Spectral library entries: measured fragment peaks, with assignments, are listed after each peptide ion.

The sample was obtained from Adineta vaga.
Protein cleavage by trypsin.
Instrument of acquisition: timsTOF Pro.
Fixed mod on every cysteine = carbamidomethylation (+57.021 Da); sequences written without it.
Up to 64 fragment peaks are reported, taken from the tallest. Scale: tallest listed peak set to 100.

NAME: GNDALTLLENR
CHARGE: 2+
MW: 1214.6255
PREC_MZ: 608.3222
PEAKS
745.421;100 [y6]
858.506;44 [y7]
644.373;38 [y5]
531.289;27 [y4]
287.099;19 [b3]
929.544;14 [y8]
418.204;13 [y3]
313.114;11
1044.565;10 [y9]
341.110;9 [b4-NH3]
426.198;6
270.068;5
727.409;5 [y6-H2O]
358.135;4 [b4]
289.161;4 [y2]
995.529;4
443.224;4
554.258;4 [b6-H2O]
782.487;4
941.559;4
841.478;4 [y7-NH3]
945.502;4
711.455;4
401.179;3 [y3-NH3]
453.216;3
616.379;3
612.385;3
940.560;3
667.344;3 [b7-H2O]
555.239;3 [b6-NH3]
295.103;3
454.198;3 [b5-NH3]
561.312;3
830.470;2
858.465;2
685.351;2 [b7]
553.272;2
715.448;2
728.398;2 [y6-NH3]
599.313;2 [p-H2O^2+]
459.182;2
370.135;2
381.180;2
537.236;2
532.271;2
599.831;2
763.410;2
401.205;2 [int(DALT)]
745.443;2
519.213;2
840.513;2
840.494;2 [y7-H2O]
408.193;2
290.108;1
657.360;1 [a7]
893.478;1
490.162;1
338.135;1
514.790;1
431.240;1
527.249;1
382.169;1
701.395;1
590.307;1
Assignment confidence: 99%

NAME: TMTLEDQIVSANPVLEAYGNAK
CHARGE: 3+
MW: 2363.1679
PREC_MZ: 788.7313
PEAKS
865.441;100 [y8]
1061.566;87 [y10]
752.358;85 [y7]
819.355;61 [b7]
623.317;60 [y6]
531.287;52 [y10^2+]
932.444;41 [b8]
552.279;34 [y5]
655.414;33
551.274;30
1031.503;30 [b9]
542.328;28
914.423;28 [b8-H2O]
334.144;22 [b3]
273.120;21 [int(SAN)]
791.370;20
755.371;18
1067.590;18
541.250;18
683.339;16
550.769;16
730.382;15
554.283;15
985.563;14
576.272;14 [b5]
801.343;14 [b7-H2O]
965.513;14
798.895;14
869.471;13
783.418;13
673.350;13
976.146;13
854.418;13
586.280;12
756.623;12
976.501;12
310.150;12
429.219;12 [b4-H2O]
516.261;12
469.240;12
1015.520;12
675.335;11
571.280;11
799.416;11
856.440;11
984.579;11
905.446;11
934.440;11
741.085;11
855.530;11
536.262;11
750.378;11
587.266;11
728.376;11
778.053;11
1010.571;11
846.420;11
572.789;10
754.381;10
741.871;10
1175.597;10 [y11]
441.208;10
720.313;10
747.614;10
Assignment confidence: 99%

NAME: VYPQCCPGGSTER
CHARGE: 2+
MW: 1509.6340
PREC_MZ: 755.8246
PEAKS
624.758;100 [y11^2+]
703.339;16 [y7]
706.795;14
1023.401;13 [y9]
1248.505;11 [y11]
616.250;8 [y11-NH3^2+]
863.371;7 [y8]
546.182;7 [int(PQCC)]
706.289;6 [y12^2+]
386.153;4 [int(PQC)]
607.238;4
626.756;4
1151.466;3 [y10]
617.243;3
606.292;3 [y6]
577.239;2
567.229;2 [y10-H2O^2+]
747.816;2
432.101;2
263.138;2 [b2]
630.712;1
864.385;1
576.234;1 [y10^2+]
739.332;1
650.284;1
518.191;1
532.239;1 [y5-NH3]
549.263;1 [y5]
460.260;1
632.389;1
236.111;1
492.243;1 [y4]
607.281;1
647.795;1
706.837;1
860.454;1
503.165;1
717.297;1
1152.439;1
674.298;1
863.289;1
589.268;1 [y6-NH3]
607.204;1
350.149;1
1007.368;1
Assignment confidence: 99%

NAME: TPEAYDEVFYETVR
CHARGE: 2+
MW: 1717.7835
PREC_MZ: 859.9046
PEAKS
814.411;100 [y6]
1091.586;81
761.910;81
814.481;79
562.251;69 [b5]
754.364;59
415.181;57
809.377;57 [y13^2+]
667.346;55 [y5]
434.156;54
1157.550;54 [y9]
1173.572;44
1042.524;38 [y8]
862.382;38
360.201;36
929.510;35
586.373;32
753.397;32
1320.607;30 [y10]
627.336;30
1058.554;29
1047.980;29
806.320;28 [b7]
534.256;28 [a5]
913.477;27 [y7]
928.525;27
528.267;26
328.153;26 [b3]
1190.649;25
851.906;25
966.458;24
430.281;24
905.388;24 [b8]
402.238;23
791.306;22
1035.521;22
1159.560;22
462.267;22
799.482;21
1148.550;21
277.118;21
853.430;20
375.238;20 [y3]
504.280;20 [y4]
919.438;19
850.901;19 [p-H2O^2+]
473.287;19
662.265;17
920.496;17
753.887;16
906.346;16
1078.553;15
1077.541;15
547.240;15
371.172;14
1034.442;14 [b9-H2O]
400.192;14
1148.036;14
1286.660;14
861.863;14
752.876;13
809.416;13
938.438;13
804.350;13
Assignment confidence: 99%

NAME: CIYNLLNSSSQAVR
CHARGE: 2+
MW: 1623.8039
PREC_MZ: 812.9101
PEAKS
848.421;100 [y8]
961.509;96 [y9]
664.310;94 [b5]
734.381;80 [y7]
246.126;43 [a2]
551.229;42 [b4]
274.123;39 [b2]
1074.589;37 [y10]
437.186;34 [b3]
790.864;30
1188.632;25 [y11]
1351.696;25 [y12]
647.287;24 [b5-NH3]
636.321;21 [a5]
777.392;19 [b6]
815.429;17
647.345;17 [y6]
534.200;13 [b4-NH3]
504.285;13 [int(IYNL)]
523.236;13 [a4]
804.404;12 [p-NH3^2+]
831.401;12 [y8-NH3]
732.368;11
390.167;10
460.223;10
814.936;9
687.396;9
619.292;9
804.896;9
849.402;9
644.358;9
749.403;8 [a6]
945.478;8
610.262;7
507.209;7
1351.655;7
276.098;7
506.206;7
391.207;7
791.858;7
528.804;7
438.196;7
560.329;7
459.261;6
551.202;6
788.847;6
761.372;6
525.754;6
666.307;6
968.508;6
561.317;6
760.342;6
857.494;6
278.111;6 [int(YN)]
391.197;6 [int(IYN)]
848.449;6
417.203;5
846.428;5
795.892;5
962.541;5
1084.542;5
615.849;5
717.365;5
796.884;5
Assignment confidence: 99%